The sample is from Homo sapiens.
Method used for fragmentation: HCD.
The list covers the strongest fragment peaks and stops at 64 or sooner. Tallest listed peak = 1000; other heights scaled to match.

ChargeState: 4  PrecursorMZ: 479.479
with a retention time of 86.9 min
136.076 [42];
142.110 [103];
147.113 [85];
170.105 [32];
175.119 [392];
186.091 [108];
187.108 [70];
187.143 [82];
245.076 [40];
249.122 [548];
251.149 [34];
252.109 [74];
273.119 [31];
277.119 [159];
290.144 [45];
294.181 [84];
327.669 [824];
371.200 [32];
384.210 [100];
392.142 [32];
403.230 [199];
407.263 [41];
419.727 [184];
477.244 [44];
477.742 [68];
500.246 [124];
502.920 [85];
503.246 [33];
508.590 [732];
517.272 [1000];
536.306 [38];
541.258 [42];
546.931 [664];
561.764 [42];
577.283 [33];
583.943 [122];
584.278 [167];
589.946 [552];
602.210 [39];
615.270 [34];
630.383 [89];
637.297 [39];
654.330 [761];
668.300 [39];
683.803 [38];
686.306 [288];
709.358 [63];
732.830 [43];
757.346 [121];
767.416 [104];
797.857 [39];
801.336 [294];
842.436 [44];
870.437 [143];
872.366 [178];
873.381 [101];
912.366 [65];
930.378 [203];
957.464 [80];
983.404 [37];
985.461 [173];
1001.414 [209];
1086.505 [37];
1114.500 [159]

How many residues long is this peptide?
A total of 16 residues.

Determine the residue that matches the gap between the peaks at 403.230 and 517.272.
Observed 114.042, residue mass 114.043, matched to asparagine (N).

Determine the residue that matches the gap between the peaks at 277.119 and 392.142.
The gap amounts to 115.023; the matching residue is aspartate (D) at residue mass 115.027.

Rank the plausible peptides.
FEDVRDAEDALHNLDR
Conf.: 99%

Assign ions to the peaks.
175.119 [y1]; 290.144 [y2]; 403.230 [y3]; 517.272 [y4]; 654.330 [y5]; 327.669 [y5(2+)]; 767.416 [y6]; 384.210 [y6(2+)]; 419.727 [y7(2+)]; 477.244 [y8(2+)]; 577.283 [y10(2+)]; 508.590 [y13(3+)]; 546.931 [y14(3+)]; 589.946 [y15(3+)]; 277.119 [b2]; 392.142 [b3]; 273.119 [y2-NH3]; 500.246 [y4-NH3]; 637.297 [y5-NH3]; 249.122 [a2]; 245.076 [internal ED]; 251.149 [internal LH]; 252.109 [internal HN]; 371.200 [internal DVR]